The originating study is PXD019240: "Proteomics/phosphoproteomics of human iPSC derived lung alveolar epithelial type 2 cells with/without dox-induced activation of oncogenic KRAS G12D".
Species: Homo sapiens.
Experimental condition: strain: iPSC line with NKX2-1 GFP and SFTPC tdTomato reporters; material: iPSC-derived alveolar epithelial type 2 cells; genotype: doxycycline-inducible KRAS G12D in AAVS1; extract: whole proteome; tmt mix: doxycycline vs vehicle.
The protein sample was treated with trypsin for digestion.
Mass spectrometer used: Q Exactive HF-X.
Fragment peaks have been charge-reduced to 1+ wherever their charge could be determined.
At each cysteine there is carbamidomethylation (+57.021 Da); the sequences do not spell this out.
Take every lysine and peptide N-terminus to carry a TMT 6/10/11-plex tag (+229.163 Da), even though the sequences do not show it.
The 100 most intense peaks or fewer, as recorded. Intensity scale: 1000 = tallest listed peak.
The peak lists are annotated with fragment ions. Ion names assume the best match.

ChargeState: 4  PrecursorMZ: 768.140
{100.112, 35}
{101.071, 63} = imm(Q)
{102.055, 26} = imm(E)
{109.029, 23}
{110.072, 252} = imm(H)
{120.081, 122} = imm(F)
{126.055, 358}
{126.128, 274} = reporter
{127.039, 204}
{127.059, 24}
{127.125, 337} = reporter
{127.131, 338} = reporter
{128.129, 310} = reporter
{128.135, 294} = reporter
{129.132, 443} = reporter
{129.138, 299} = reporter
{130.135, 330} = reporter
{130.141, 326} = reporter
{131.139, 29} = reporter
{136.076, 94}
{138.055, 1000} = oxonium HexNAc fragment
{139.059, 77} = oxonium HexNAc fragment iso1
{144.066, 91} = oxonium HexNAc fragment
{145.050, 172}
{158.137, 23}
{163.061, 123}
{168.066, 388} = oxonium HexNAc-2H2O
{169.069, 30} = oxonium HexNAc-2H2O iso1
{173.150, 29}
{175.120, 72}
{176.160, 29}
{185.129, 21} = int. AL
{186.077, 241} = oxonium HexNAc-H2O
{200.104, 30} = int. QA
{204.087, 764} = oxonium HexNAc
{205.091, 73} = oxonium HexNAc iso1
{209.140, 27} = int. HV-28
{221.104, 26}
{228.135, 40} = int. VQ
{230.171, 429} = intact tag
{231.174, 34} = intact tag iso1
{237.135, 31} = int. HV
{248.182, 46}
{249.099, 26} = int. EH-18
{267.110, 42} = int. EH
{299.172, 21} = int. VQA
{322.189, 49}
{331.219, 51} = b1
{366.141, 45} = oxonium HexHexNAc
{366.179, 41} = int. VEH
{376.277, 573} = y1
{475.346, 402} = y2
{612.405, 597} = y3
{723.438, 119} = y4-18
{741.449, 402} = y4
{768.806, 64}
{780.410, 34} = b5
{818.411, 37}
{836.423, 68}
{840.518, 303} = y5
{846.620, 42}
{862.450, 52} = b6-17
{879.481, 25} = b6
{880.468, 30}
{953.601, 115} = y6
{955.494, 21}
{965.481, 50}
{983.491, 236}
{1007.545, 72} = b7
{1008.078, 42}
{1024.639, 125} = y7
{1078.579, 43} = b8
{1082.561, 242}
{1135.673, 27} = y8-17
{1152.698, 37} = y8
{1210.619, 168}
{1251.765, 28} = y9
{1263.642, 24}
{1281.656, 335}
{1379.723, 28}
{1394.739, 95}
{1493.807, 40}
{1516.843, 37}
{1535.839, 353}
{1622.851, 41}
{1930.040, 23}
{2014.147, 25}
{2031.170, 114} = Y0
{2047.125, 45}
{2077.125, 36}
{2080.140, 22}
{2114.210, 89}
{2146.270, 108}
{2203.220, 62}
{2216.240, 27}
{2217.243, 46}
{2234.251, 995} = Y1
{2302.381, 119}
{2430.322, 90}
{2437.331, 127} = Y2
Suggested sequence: TNSTFVQALVEHVK with an N-glycan of about 1038 Da, composition not settled
ID confidence: probable, 90%
Measured neutral mass: 3068.531 Da